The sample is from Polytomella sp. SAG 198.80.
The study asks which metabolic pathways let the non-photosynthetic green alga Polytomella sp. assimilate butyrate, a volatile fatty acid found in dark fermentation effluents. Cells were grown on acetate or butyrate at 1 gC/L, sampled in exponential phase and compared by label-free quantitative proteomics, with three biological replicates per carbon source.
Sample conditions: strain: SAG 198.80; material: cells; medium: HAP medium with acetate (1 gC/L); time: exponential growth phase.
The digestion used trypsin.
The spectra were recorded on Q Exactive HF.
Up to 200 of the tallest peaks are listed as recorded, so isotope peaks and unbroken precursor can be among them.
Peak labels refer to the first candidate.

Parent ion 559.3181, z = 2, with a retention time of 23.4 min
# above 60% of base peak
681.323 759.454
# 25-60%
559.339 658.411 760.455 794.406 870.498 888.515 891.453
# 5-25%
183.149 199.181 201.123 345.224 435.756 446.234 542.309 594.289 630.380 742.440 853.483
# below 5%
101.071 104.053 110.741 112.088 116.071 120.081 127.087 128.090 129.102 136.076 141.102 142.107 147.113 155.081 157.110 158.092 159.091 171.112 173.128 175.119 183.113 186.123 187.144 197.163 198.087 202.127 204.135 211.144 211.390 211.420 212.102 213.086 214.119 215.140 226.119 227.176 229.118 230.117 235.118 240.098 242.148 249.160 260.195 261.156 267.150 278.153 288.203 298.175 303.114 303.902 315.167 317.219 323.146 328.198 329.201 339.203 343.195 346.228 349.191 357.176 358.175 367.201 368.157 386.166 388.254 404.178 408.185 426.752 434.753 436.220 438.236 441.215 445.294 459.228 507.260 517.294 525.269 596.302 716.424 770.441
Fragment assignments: y1 +K 147.113; y2 +M 278.153; y3 +A 349.191; y4 +S 436.220; y5 +A 507.260; y6 +S 594.289; y7 +S 681.323; y8 +L 794.406; y9 +P 891.453; y9^2 446.234; b2 +LI 227.176; y1-H2O 129.102; a2 199.181; int(PLS) 298.175; imm. M 104.053
Ranking:
1. LIPLSSASAMK - 99%
Monoisotopic mass: 1116.6213 Da
Mass error: +0.3 ppm
Explained intensity: 28%
Protein match: Calreticulin (PPAR00522_LOCUS11289, A0A7S0YGD2)
Residues: 110-120
Precursor neutral mass: 1116.622 Da